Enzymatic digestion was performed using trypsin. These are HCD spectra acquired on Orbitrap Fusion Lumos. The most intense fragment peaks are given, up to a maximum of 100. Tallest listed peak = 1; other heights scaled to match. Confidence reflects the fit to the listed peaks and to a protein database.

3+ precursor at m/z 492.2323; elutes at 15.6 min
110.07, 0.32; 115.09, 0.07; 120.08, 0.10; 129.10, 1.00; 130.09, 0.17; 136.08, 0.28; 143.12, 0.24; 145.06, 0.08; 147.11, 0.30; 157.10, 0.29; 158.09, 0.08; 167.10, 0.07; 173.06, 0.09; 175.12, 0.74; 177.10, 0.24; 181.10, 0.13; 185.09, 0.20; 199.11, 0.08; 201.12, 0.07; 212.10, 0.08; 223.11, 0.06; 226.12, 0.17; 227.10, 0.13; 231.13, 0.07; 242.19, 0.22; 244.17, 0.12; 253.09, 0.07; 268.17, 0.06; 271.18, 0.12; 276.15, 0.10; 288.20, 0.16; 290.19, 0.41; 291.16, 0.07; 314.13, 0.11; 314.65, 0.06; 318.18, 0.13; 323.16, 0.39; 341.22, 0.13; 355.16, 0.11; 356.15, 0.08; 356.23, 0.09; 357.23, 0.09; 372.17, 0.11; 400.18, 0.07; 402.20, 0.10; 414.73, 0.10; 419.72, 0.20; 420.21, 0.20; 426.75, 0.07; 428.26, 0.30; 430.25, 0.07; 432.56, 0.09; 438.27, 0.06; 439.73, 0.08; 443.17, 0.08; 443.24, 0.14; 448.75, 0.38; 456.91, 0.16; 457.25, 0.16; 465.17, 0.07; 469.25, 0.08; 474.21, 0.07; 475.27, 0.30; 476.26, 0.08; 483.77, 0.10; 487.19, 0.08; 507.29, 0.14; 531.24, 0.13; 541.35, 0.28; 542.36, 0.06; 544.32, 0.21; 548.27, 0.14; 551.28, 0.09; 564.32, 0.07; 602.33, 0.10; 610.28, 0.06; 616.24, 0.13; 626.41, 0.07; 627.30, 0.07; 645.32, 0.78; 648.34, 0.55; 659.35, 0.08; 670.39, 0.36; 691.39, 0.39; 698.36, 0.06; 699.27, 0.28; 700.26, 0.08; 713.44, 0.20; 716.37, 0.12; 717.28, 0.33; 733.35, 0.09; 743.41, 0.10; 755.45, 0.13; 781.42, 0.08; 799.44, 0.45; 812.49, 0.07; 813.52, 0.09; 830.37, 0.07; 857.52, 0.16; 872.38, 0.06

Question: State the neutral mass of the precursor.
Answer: The m/z less the proton mass (1.00728), all multiplied by 3, is 1473.675 Da.

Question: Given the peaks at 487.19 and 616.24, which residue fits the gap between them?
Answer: The distance between the peaks is 129.05, which fits the residue mass of glutamate (E), 129.04.

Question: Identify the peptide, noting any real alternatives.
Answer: AYHDETLPQESGK (high, 99%)

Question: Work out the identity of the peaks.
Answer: y1 +K (147.11); y3 +SG (291.16); y4 +E (420.21); y5 +Q (548.27); y6 +P (645.32); y6++ (323.16); b3 +AYH (372.17); b4 +D (487.19); b5 +E (616.24); b6 +T (717.28); b7 +L (830.37); y1-H2O (129.10); y1-NH3 (130.09); y4-H2O (402.20); y5-NH3 (531.24); y6-H2O (627.30); y6-NH3++ (314.65); b6-H2O (699.27); internal PQE (355.16); immonium H (110.07); immonium Y (136.08)

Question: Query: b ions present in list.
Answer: b3, b4, b5, b6 and b7.

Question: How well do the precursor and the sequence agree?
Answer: The computed m/z is 492.2318; the error is therefore +1.0 ppm.

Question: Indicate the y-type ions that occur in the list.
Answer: y1, y3, y4, y5 and y6.

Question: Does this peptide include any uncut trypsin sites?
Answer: No.